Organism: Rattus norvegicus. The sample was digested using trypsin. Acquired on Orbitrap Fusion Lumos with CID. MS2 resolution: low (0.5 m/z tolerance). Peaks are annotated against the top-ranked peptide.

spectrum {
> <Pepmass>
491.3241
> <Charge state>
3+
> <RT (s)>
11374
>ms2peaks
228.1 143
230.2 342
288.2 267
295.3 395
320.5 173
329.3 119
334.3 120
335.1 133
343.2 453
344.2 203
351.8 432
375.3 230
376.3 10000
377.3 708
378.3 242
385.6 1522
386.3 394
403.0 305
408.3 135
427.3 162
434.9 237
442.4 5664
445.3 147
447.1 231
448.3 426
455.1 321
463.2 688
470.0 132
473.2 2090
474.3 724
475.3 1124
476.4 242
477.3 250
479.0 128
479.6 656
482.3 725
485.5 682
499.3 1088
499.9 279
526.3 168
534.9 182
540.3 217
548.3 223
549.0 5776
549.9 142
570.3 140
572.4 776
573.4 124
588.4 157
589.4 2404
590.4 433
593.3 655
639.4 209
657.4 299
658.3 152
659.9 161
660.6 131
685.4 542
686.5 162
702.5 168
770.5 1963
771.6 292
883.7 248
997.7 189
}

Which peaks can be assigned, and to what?
y1 +K[TMT6plex]	376.3
y2 +V	475.3
y3 +N	589.4
y3 2+	295.3
y4 2+ +I	351.8
b5	657.4
b6 +L	770.5
b6 2+	385.6
b7 +I	883.7
b7 2+	442.4
b9 2+ +NV	549.0
y3-NH3	572.4
y4-NH3	685.4
b5-H2O	639.4
b3 or b8 2+	499.3
y1 isotope	377.3
y2 isotope	476.4
y3-NH3 isotope	573.4
y3 isotope	590.4
b5 isotope	658.3
y4-NH3 isotope	686.5
b6 isotope	771.6

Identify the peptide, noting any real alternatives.
[TMT6plex]-GLVASLINVK[TMT6plex] (confident, 99%)

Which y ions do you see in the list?
y1, y2, y3 and y4.